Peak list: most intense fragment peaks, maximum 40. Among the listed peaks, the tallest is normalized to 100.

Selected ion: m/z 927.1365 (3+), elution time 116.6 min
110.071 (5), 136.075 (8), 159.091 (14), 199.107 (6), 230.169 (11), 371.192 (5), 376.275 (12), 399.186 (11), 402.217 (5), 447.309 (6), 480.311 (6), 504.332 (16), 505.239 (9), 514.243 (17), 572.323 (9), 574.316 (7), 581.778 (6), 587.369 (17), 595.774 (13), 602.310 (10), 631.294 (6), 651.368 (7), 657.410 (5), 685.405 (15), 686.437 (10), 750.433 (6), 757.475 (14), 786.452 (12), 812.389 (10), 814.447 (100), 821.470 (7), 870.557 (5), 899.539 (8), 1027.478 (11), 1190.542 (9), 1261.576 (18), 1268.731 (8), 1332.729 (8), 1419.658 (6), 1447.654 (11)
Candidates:
  [TMT6plex]-HLC[Carbamidomethyl]GDTNYAWPTAEIAVM[Oxidation]GAK[TMT6plex] (firm, 99%)
Mods: a TMT 6/10/11-plex tag on the N-terminus, carbamidomethylation on C3, oxidation on M18 and a TMT 6/10/11-plex tag on K21
Calculated mass: 2778.3875 Da
Backbone bonds with an ion: 12 of 20
Precursor neutral mass: 2778.388 Da
Matched peaks: 110.071 (H immonium) | 136.075 (Y immonium) | 159.091 (W immonium) | 199.107 (internal PT) | 230.169 (cleaved tag) | 376.275 (y1) | 399.186 (internal PTAE) | 447.309 (y2) | 480.311 (b2) | 504.332 (y3) | 505.239 (b7-H2O^2) | 514.243 (b7^2) | 587.369 (y4-CH4SO) | 595.774 (b8^2) | 631.294 (b9^2) | 651.368 (y4) | 686.437 (y5-CH4SO) | 750.433 (y5) | 757.475 (y6-CH4SO) | 812.389 (b5) | 821.470 (y6) | 870.557 (y7-CH4SO) | 1027.478 (b7) | 1190.542 (b8) | 1261.576 (b9) | 1268.731 (y11-CH4SO) | 1332.729 (y11) | 1419.658 (a10) | 1447.654 (b10)

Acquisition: The biological material was derived from Felis catus. Sample details: material: kidney cortex. The protein sample was treated with trypsin for digestion. Acquisition instrument: Orbitrap Fusion Lumos.